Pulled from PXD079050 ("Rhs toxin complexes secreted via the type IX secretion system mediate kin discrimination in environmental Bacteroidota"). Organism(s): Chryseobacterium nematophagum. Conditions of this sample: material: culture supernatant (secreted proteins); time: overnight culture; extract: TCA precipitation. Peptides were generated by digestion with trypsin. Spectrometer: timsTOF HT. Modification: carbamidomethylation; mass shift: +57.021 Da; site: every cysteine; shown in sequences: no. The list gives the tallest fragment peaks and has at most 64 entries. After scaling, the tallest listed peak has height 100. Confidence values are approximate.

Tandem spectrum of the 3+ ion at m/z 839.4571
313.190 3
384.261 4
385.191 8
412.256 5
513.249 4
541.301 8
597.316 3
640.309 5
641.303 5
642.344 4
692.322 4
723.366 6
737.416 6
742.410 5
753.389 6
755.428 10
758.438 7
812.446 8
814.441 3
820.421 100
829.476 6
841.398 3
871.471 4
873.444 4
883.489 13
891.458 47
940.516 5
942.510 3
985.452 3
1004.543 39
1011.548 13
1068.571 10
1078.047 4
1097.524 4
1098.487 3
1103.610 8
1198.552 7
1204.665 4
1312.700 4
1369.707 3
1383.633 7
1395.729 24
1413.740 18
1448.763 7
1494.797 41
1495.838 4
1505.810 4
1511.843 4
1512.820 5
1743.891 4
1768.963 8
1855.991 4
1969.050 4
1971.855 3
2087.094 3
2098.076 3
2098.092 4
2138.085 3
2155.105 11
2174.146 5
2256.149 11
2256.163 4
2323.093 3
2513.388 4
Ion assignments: 723.366 (y7+), 820.421 (y8+), 891.458 (y9+), 1004.543 (y10+), 1103.610 (y11+), 1204.665 (y12+), 1448.763 (y14+), 1505.810 (y15+), 753.389 (y15++), 313.190 (b4+), 412.256 (b5+), 541.301 (b6+), 642.344 (b7+), 755.428 (b8+), 883.489 (b9+), 940.516 (b10+), 1011.548 (b11+), 1068.571 (b12+), 1312.700 (b14+), 1413.740 (b15+), 1512.820 (b16+), 873.444 (y9-H2O+), 1743.891 (y18-H2O+), 2087.094 (y21-H2O+), 737.416 (b8-H2O+), 1395.729 (b15-H2O+), 1494.797 (b16-H2O+), 384.261 (a5+)
Candidate peptides:
1) AAGLVETLQGAGPFTVLAPTDAAFAK - very high, 99%
Modifications: none
Chemical formula: C115H182N28O35
Theoretical neutral mass: 2515.3322 Da
Share of listed intensity explained: 70%
Measured neutral mass: 2515.349 Da